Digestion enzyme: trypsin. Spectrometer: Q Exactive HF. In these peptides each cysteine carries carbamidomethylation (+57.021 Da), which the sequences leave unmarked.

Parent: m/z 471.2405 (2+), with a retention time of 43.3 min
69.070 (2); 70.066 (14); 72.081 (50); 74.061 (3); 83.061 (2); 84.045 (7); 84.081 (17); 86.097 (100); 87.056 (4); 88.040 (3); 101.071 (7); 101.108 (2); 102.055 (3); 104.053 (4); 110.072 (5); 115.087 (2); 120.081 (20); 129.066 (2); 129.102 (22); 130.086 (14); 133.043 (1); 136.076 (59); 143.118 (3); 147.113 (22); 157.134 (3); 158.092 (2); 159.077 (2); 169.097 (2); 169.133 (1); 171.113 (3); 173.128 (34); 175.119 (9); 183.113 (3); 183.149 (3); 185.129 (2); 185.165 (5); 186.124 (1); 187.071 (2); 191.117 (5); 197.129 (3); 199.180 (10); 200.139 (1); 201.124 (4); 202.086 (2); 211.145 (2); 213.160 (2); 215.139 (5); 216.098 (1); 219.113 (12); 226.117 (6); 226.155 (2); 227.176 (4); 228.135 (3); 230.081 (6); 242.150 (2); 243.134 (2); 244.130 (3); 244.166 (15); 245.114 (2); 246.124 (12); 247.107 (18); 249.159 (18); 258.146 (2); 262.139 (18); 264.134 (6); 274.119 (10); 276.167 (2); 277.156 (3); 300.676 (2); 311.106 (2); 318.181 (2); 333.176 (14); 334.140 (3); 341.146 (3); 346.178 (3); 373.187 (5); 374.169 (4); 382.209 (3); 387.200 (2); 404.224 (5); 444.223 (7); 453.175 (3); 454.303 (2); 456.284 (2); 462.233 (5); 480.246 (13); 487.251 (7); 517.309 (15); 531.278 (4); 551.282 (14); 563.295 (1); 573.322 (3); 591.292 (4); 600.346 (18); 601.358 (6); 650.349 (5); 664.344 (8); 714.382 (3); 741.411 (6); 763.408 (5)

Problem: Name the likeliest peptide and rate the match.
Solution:
  QYVAFADK	secure, 99%

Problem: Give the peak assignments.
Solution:
y1 +K	147.11
y2 +D	262.14
y3 +A	333.18
y4 +F	480.25
y5 +A	551.28
y6 +V	650.35
b4	462.23
y1-H2O	129.10
y1-NH3	130.09
y2-H2O	244.13
y2-NH3	245.11
b2-H2O	274.12
b3-H2O	373.19
b3-NH3	374.17
b4-H2O	444.22
b5-H2O	591.29
a1	101.07
a2	264.13
internal VAF	318.18
internal FAD	334.14
immonium V	72.08
immonium Q-NH3	84.05
immonium K-NH3	84.08
immonium D	88.04
immonium K	101.11
immonium F	120.08
immonium Y	136.08